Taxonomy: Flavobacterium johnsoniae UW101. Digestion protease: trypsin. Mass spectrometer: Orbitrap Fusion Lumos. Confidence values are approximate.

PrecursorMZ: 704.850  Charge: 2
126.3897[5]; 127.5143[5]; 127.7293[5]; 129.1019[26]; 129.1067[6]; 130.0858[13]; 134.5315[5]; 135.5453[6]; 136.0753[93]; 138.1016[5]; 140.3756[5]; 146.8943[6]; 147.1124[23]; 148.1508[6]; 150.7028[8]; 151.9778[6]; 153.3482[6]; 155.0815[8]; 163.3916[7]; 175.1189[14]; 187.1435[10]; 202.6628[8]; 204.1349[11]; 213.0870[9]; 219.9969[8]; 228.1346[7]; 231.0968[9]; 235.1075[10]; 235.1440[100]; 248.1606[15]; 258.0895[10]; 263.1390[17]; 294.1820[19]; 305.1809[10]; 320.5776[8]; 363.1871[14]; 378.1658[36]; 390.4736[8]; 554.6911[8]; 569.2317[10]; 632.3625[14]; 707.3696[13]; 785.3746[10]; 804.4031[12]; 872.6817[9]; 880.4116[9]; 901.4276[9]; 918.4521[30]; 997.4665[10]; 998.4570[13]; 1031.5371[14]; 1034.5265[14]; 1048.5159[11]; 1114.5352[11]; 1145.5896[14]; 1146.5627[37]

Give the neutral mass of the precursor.
Computed: 1407.685 Da. Method: (m/z − 1.00728) × 2.

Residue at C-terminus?
Lysine (K)

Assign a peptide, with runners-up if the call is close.
YVDLNGDGVIDTK, 0.99

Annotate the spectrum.
129.1019 -> y1-H2O | 130.0858 -> y1-NH3 | 136.0753 -> immonium Y | 147.1124 -> y1 | 228.1346 -> int(LN) | 235.1440 -> a2 | 248.1606 -> y2 | 263.1390 -> b2 | 363.1871 -> y3 | 378.1658 -> b3 | 632.3625 -> y6 | 804.4031 -> y8 | 901.4276 -> y9-NH3 | 918.4521 -> y9 | 1031.5371 -> y10 | 1146.5627 -> y11

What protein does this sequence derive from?
SusC-like TonB-dependent receptor (Fjoh_2431, A5FH56), residues 831 to 843.

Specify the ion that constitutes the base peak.
m/z 235.1440 = a2; the first 2 residues (YV), charge 1+, minus CO.

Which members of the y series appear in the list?
y1, y2, y3, y6, y8, y9, y10 and y11.

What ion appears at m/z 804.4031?
Identity of m/z 804.4031: y8 - the last 8 residues (GDGVIDTK), charge 1+.